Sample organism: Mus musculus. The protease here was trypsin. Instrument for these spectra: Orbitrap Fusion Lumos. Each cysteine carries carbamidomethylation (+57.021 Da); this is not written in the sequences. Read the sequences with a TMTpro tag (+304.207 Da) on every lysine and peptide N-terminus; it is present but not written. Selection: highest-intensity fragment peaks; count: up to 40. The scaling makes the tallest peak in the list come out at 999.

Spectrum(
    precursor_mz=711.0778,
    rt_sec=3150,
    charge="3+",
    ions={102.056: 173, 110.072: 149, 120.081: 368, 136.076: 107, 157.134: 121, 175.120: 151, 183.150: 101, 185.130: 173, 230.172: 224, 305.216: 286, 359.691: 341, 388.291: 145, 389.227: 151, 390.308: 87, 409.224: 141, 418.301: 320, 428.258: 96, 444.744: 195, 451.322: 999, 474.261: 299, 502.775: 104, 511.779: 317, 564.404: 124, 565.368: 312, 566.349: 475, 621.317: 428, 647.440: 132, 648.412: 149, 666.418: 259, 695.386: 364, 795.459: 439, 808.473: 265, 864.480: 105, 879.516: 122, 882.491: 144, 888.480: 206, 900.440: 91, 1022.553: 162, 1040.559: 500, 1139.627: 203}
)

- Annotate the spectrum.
  102.06 → immonium E
120.08 → immonium F
157.13 → internal LA-28
185.13 → internal LA
305.22 → whole tag
390.31 → a1
418.30 → b1
451.32 → y1
565.37 → b2
566.35 → y2
648.41 → b3-18
666.42 → b3
695.39 → y3
795.46 → b4
808.47 → y4
864.48 → b5-18
879.52 → y5
882.49 → b5
1022.55 → b7-18
1040.56 → b7
1139.63 → b8

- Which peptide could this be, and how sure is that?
  LFTESTGVLALEDK - very strong, 99%